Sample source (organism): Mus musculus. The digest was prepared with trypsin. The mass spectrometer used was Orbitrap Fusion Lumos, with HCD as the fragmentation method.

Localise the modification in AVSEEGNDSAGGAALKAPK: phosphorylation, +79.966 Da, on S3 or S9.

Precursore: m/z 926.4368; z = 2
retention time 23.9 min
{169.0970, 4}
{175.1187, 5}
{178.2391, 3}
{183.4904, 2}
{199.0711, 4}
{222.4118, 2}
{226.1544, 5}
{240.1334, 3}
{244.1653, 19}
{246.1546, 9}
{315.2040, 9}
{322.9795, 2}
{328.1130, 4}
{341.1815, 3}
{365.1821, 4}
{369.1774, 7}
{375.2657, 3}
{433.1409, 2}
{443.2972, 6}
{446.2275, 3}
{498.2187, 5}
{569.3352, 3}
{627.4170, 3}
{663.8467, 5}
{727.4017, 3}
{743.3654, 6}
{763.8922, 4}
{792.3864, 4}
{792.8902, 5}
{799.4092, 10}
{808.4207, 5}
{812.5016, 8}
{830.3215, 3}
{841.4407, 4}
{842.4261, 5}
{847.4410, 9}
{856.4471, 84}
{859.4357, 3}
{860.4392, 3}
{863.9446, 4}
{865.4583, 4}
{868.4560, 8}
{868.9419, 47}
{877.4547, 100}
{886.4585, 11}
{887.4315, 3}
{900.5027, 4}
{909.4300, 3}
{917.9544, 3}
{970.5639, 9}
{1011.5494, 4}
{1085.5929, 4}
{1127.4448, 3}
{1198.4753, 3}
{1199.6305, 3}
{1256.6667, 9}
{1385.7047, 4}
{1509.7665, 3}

The position is S3, as in AVS[+79.9663]EEGNDSAGGAALKAPK. The fragment evidence, y11 at 970.5639, y12 at 1085.5929 and y14 at 1256.6667, agrees with S3 but not with S9.

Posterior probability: 0.90
Peak labels:
- 226.1544: y2-H2O
- 240.1334: b3-H3PO4
- 244.1653: y2
- 315.2040: y3
- 369.1774: b4-H3PO4
- 443.2972: y4
- 498.2187: b5-H3PO4
- 627.4170: y6
- 792.3864: y17-H3PO4++
- 792.8902: y17-H3PO4++ 13C
- 812.5016: y9
- 877.4547: prec-H3PO4++
- 970.5639: y11
- 1085.5929: y12
- 1127.4448: b13-H3PO4
- 1198.4753: b14-H3PO4
- 1199.6305: y13
- 1256.6667: y14
- 1385.7047: y15